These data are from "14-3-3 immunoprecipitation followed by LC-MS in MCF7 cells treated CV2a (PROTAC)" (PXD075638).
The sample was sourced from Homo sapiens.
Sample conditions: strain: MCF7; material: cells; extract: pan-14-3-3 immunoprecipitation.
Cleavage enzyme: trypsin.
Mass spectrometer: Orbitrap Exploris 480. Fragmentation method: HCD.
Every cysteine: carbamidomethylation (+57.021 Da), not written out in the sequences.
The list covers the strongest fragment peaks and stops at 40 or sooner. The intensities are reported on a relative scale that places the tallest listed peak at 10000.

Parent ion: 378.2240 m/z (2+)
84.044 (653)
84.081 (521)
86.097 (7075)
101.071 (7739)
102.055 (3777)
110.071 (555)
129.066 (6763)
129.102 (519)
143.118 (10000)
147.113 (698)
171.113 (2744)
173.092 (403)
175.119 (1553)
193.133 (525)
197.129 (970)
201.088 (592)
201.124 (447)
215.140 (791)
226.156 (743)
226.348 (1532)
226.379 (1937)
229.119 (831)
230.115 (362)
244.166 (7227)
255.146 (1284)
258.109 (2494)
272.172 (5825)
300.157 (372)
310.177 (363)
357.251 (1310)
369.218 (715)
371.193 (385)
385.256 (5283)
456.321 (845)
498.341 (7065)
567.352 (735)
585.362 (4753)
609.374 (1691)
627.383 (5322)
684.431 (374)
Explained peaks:
* 175.119 = y1 +R
* 272.172 = y2 +P
* 385.256 = y3 +L
* 498.341 = y4 +I
* 627.383 = y5 +E
* 129.066 = b2 +GA
* 258.109 = b3 +E
* 371.193 = b4 +I
* 255.146 = y2-NH3
* 609.374 = y5-H2O
* 101.071 = a2
* 230.115 = a3
* 369.218 = p-H2O 2+
* 173.092 = int. AE-CO
* 201.088 = int. AE
* 84.044 = E-H2O immonium
* 86.097 = L/I immonium
* 102.055 = E immonium
Peptide candidates:
- GAEILPR: 0.99
Formula: C33H58N10O10; Theoretical neutral mass: 754.4337 Da; Mass error: -0.4 ppm; Share of listed intensity explained: 60%; Bond coverage: 5 of 6; From protein: Unconventional myosin-VI (MYO6, Q9UM54); Measured neutral mass: 754.433 Da; Order not shown by the fragments: G1-A2
Looks chimeric with: AVEVLPK, charge 2, m/z 378.24; its peaks: y1 147.113, b2 171.113, y2 244.166, b3 300.157, y3 357.251, y4 456.321, y5 585.362, y6 684.431